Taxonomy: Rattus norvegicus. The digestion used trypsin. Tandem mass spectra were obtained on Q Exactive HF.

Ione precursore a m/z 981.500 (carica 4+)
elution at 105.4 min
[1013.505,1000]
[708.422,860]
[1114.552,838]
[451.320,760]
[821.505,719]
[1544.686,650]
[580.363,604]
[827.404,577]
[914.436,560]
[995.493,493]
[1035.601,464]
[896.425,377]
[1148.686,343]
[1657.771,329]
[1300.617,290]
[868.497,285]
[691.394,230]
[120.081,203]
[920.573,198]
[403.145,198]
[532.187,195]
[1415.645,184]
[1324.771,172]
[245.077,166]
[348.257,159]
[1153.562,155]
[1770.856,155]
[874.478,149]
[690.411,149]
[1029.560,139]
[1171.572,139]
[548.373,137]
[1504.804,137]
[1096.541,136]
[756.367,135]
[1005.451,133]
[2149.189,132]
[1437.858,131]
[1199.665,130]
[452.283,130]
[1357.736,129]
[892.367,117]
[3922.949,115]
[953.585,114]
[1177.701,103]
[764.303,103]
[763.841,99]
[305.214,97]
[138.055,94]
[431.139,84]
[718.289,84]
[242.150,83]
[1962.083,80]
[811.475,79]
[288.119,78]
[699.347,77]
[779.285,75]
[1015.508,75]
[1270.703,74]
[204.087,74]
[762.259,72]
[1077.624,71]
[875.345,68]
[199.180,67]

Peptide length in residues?
It has 30 residues.

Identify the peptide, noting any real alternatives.
[TMTpro]-FSC[Carbamidomethyl]GASVTGEDEIIIQGDFTDDIIDVIQEK[TMTpro], secure

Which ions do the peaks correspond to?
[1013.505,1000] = b7
[708.422,860] = y3
[1114.552,838] = b8
[451.320,760] = y1
[821.505,719] = y4
[1544.686,650] = b12
[580.363,604] = y2
[827.404,577] = b5
[914.436,560] = b6
[995.493,493] = b7-H2O
[1035.601,464] = y6
[896.425,377] = b6-H2O
[1148.686,343] = y7
[1657.771,329] = b13
[1300.617,290] = b10
[868.497,285] = unknown
[691.394,230] = y3-NH3
[120.081,203] = F immonium
[920.573,198] = y5
[403.145,198] = int TGED
[532.187,195] = unknown
[1415.645,184] = b11
[1324.771,172] = unknown
[245.077,166] = int ED
[348.257,159] = unknown
[1153.562,155] = b9-H2O
[1770.856,155] = b14
[874.478,149] = unknown
[690.411,149] = y3-H2O
[1029.560,139] = unknown
[1171.572,139] = b9
[548.373,137] = unknown
[1504.804,137] = unknown
[1096.541,136] = b8-H2O
[756.367,135] = b4
[1005.451,133] = unknown
[2149.189,132] = unknown
[1437.858,131] = unknown
[1199.665,130] = unknown
[452.283,130] = b1
[1357.736,129] = unknown
[892.367,117] = unknown
[3922.949,115] = unknown
[953.585,114] = unknown
[1177.701,103] = unknown
[764.303,103] = unknown
[763.841,99] = unknown
[305.214,97] = whole tag
[138.055,94] = unknown
[431.139,84] = int GEDE
[718.289,84] = unknown
[242.150,83] = int IQ
[1962.083,80] = unknown
[811.475,79] = unknown
[288.119,78] = int TGE
[699.347,77] = b3
[779.285,75] = unknown
[1015.508,75] = unknown
[1270.703,74] = unknown
[204.087,74] = unknown
[762.259,72] = unknown
[1077.624,71] = unknown
[875.345,68] = unknown
[199.180,67] = unknown

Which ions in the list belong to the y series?
y1, y2, y3, y4, y5, y6 and y7.